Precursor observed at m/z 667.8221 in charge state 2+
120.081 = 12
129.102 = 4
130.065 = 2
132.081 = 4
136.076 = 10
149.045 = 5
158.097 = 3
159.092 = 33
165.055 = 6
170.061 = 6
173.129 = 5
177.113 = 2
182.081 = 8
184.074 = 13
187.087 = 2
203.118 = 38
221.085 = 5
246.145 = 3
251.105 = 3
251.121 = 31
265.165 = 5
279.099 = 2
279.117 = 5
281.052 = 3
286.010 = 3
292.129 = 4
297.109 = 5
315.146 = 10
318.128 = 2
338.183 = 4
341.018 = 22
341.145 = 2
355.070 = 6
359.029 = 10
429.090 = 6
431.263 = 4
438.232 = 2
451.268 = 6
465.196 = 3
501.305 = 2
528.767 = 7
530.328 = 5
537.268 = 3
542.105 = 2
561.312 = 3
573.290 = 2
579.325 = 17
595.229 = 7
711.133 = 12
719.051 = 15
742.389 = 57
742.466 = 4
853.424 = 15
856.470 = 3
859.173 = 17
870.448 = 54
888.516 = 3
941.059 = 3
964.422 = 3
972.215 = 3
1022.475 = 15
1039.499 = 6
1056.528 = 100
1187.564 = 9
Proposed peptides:
1) FMWQYQLRY - high, 99%
Mods: none
Calculated mass: 1333.6278 Da
Precursor error: +1.4 ppm
Intensity explained: 59%
Bonds covered: 8 of 8
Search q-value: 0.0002
Source protein: Transcription initiation factor TFIID subunit 2 (TAF2, Q6P1X5)
Protein positions: 647-655
Organism: Homo sapiens
Residues the ladder does not order: none
Peaks accounted for:
120.081 = 12 imm. F
129.102 = 4 ?
130.065 = 2 ?
132.081 = 4 ?
136.076 = 10 imm. Y
149.045 = 5 ?
158.097 = 3 ?
159.092 = 33 imm. W
165.055 = 6 ?
170.061 = 6 ?
173.129 = 5 ?
177.113 = 2 ?
182.081 = 8 y1
184.074 = 13 ?
187.087 = 2 ?
203.118 = 38 ?
221.085 = 5 ?
246.145 = 3 ?
251.105 = 3 ?
251.121 = 31 a2
265.165 = 5 ?
279.099 = 2 ?
279.117 = 5 b2
281.052 = 3 ?
286.010 = 3 ?
292.129 = 4 int QY
297.109 = 5 ?
315.146 = 10 int WQ
318.128 = 2 int MW
338.183 = 4 y2
341.018 = 22 ?
341.145 = 2 ?
355.070 = 6 ?
359.029 = 10 ?
429.090 = 6 ?
431.263 = 4 ?
438.232 = 2 ?
451.268 = 6 y3
465.196 = 3 b3
501.305 = 2 ?
528.767 = 7 y7++
530.328 = 5 ?
537.268 = 3 ?
542.105 = 2 ?
561.312 = 3 y4-H2O
573.290 = 2 ?
579.325 = 17 y4
595.229 = 7 ?
711.133 = 12 ?
719.051 = 15 ?
742.389 = 57 y5
742.466 = 4 ?
853.424 = 15 y6-NH3
856.470 = 3 ?
859.173 = 17 ?
870.448 = 54 y6
888.516 = 3 ?
941.059 = 3 ?
964.422 = 3 ?
972.215 = 3 ?
1022.475 = 15 ?
1039.499 = 6 y7-NH3
1056.528 = 100 y7
1187.564 = 9 y8

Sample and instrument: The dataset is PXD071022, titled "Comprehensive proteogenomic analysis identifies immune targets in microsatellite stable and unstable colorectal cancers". The sample material stems from Homo sapiens. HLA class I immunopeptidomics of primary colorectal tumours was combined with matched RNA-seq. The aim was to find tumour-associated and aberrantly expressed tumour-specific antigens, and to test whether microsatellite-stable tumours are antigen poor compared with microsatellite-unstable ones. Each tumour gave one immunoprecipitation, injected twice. Experimental condition: material: primary tumor tissue (colon); clinical group: gastrointestinal stromal tumor; extract: HLA class I peptides (W6/32 immunoprecipitation). Digestion protocol: none (no protease). Recorded on Orbitrap Ascend.